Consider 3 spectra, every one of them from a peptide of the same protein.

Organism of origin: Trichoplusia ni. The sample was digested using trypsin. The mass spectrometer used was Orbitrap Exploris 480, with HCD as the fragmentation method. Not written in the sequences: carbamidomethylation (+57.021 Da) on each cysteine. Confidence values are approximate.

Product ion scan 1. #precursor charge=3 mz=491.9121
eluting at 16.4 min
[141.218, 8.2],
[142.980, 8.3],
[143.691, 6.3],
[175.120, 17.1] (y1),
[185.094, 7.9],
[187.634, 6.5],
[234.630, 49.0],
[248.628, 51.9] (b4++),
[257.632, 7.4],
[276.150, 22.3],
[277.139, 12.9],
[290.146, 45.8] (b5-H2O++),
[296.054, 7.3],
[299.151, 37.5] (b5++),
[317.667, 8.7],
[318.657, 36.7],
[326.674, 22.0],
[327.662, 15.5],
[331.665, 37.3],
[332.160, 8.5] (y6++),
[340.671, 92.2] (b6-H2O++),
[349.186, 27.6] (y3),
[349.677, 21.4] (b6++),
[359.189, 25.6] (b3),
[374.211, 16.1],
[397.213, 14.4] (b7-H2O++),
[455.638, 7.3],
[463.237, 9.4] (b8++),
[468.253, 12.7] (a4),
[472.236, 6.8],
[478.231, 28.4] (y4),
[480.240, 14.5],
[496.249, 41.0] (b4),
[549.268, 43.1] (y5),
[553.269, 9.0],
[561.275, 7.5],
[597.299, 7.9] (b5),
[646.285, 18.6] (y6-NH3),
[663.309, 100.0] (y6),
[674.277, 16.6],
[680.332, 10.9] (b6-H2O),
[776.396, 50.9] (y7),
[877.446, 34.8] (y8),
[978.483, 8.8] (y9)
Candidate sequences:
* RMAHTTLNAESSR	almost certain

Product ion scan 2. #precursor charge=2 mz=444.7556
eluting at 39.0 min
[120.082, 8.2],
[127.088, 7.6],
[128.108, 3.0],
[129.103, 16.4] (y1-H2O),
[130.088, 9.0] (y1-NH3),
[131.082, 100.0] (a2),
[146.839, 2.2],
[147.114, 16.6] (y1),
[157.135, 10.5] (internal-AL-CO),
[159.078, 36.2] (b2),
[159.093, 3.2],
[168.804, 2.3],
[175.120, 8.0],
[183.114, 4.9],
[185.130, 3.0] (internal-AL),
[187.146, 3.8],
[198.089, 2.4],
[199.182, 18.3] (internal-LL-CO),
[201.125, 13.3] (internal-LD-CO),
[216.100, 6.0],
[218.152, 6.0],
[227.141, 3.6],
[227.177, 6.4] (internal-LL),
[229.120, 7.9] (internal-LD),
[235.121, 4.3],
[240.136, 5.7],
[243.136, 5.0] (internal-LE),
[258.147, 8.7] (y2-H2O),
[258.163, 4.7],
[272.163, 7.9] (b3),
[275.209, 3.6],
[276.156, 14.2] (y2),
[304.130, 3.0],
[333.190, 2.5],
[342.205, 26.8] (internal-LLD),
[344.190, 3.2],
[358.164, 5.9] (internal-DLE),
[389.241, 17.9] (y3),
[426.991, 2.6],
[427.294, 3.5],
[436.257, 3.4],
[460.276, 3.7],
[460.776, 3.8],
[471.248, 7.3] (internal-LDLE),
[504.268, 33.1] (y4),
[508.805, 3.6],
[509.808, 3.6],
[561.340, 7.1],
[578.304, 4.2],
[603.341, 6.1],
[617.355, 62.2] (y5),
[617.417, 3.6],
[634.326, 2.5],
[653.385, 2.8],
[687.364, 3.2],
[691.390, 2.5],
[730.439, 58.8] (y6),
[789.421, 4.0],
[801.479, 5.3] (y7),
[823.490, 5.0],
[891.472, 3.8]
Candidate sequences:
* SALLDLEK	almost certain

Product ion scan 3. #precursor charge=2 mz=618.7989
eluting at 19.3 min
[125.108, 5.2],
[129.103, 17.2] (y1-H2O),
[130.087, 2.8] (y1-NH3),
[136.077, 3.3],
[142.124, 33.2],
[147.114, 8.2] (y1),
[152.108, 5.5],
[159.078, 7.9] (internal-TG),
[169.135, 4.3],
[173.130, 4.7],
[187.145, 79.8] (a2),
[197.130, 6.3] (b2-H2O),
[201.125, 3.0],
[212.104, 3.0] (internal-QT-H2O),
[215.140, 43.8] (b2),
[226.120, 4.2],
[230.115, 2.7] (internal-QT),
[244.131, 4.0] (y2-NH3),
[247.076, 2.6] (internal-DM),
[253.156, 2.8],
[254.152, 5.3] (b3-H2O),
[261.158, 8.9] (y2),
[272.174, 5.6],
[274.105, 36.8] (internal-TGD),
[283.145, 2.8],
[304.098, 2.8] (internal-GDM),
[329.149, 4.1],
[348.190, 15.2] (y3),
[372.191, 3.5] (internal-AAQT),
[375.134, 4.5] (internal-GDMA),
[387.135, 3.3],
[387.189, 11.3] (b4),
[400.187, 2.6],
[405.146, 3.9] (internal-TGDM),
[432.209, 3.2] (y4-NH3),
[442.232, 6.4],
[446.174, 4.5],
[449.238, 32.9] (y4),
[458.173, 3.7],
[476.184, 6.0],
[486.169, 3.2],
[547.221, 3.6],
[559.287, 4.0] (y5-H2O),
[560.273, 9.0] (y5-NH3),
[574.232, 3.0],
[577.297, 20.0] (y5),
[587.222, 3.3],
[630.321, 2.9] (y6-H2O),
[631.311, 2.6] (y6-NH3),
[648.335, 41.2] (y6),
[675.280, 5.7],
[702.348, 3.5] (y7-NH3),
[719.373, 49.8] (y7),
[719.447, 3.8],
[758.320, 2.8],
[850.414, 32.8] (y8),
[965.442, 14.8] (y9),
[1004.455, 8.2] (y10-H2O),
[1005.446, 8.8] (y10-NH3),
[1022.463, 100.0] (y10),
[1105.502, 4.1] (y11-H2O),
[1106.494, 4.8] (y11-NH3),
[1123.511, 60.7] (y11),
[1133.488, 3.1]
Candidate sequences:
* ITGDMAAQTSNK	almost certain

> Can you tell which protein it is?
Kinesin-like protein (LOC113498683, A0A7E5W254).

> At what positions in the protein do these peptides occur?
RMAHTTLNAESSR (284-296), SALLDLEK (532-539), ITGDMAAQTSNK (673-684).

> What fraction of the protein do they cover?
4% (33 of 874 residues).